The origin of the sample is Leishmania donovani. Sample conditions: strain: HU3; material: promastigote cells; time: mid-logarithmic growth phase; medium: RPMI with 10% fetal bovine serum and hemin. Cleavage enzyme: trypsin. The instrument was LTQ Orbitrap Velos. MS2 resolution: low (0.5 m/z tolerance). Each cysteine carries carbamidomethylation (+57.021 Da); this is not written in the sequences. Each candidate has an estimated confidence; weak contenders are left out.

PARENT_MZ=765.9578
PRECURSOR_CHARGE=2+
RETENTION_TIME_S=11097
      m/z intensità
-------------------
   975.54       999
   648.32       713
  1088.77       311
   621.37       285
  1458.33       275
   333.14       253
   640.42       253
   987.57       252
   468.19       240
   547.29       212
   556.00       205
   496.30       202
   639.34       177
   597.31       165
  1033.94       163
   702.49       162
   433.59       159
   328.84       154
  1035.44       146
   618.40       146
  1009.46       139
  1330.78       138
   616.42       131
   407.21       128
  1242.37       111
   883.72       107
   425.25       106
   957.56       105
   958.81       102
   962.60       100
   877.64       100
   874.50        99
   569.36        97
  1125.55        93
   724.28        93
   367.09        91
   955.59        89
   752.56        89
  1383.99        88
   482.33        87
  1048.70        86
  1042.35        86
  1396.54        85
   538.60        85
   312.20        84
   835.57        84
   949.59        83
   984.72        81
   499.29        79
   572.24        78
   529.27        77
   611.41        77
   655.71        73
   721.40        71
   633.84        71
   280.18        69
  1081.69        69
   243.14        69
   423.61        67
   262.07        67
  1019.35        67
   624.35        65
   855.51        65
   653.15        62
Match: LSELITLLTTLGEK [confident]
Molecular formula: C69H123N15O23; Precursor mass error: +6.2 ppm; Backbone bonds with an ion: 7 of 13; Precursor neutral mass: 1529.901 Da; Order not fixed by the main ion series: L1-S2, E3-L4, T10-L11, G12-K14
Peaks accounted for: 975.54 is y9, 648.32 is y6, 1088.77 is y10, 333.14 is y3, 547.29 is y5, 639.34 is b6-H2O, 1330.78 is y12, 425.25 is b4-H2O, 957.56 is y9-H2O, 874.50 is y8, 312.20 is b3-H2O, 984.72 is b9, 529.27 is y5-H2O, 855.51 is a8